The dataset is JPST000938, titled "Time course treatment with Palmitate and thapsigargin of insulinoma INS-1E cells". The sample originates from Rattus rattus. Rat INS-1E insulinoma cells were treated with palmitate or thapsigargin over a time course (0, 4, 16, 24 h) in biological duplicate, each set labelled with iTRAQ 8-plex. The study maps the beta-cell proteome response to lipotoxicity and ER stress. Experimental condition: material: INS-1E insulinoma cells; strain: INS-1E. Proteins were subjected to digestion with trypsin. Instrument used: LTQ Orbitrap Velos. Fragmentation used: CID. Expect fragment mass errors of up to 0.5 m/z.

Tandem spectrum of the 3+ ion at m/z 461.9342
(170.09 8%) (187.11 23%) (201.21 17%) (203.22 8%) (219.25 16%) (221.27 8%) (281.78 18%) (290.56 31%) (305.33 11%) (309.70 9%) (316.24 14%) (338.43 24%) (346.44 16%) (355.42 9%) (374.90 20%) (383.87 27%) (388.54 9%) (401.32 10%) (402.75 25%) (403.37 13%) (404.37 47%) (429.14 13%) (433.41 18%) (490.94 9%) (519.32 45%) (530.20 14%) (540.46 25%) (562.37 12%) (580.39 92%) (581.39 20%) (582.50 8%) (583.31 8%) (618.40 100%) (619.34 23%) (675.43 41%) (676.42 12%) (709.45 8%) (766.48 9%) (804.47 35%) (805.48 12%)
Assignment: (+304.21)-VDVGEEK(+304.21)
ID confidence: 0.99
PTMs: an iTRAQ 8-plex tag on the N-terminus and an iTRAQ 8-plex tag on K7; Precursor error: -4.3 ppm; Share of listed intensity explained: 68%; Cleavages seen: 5 of 6; Source protein: Cystatin-B (Cstb, P01041); Position in protein: 57-63
What each peak is:
580.39: y_2
709.45: y_3
355.42: y_3^2+
766.48: y_4
383.87: y_4^2+
490.94: y_6^2+
404.37: b_1
519.32: b_2
618.40: b_3
675.43: b_4
338.43: b_4^2+
804.47: b_5
402.75: b_5^2+
562.37: y_2-H2O
374.90: y_4-H2O^2+
433.41: y_5^2+ or y_1-H2O
581.39: y_2 13C
619.34: b_3 13C
676.42: b_4 13C
805.48: b_5 13C